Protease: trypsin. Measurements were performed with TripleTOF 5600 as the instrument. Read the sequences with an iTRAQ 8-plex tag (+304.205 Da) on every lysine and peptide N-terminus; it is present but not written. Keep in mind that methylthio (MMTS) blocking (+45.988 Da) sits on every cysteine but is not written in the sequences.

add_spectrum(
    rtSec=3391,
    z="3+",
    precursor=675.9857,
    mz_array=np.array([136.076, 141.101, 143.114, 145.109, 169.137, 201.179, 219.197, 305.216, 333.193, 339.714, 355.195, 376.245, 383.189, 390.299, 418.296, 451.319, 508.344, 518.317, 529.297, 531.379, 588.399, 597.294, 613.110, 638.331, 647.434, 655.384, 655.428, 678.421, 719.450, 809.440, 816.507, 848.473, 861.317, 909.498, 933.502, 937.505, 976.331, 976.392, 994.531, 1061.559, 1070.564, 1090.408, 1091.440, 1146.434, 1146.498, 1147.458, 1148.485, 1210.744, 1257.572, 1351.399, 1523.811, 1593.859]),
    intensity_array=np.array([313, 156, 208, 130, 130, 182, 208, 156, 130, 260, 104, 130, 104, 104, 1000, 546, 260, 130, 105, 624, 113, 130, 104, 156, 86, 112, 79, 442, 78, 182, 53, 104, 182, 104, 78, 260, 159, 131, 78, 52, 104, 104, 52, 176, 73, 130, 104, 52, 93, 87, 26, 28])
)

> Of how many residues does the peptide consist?
It has 15 residues.

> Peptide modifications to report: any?
Yes. The peptide carries the following: oxidation on M3.

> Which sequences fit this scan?
LLM(ox)MAGIDDCYTSAR, 0.95

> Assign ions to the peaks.
418.296: b1 | 531.379: b2 | 678.421: b3 | 136.076: Y immonium | 937.505: b6 | 809.440: b4 | 861.317: y7 | 1146.434: y10 | 976.331: y8 | 333.193: y3 | 597.294: y5 | 390.299: a1

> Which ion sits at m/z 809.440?
The ion b4 gives the peak at m/z 809.440; it corresponds to the first 4 residues (LLMM), charge 1+.

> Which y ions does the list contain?
y3, y5, y7, y8 and y10.

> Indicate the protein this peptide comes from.
Small ribosomal subunit protein uS5 (RPS2, P15880), residues 213 to 227.

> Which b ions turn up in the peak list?
b1, b2, b3, b4 and b6.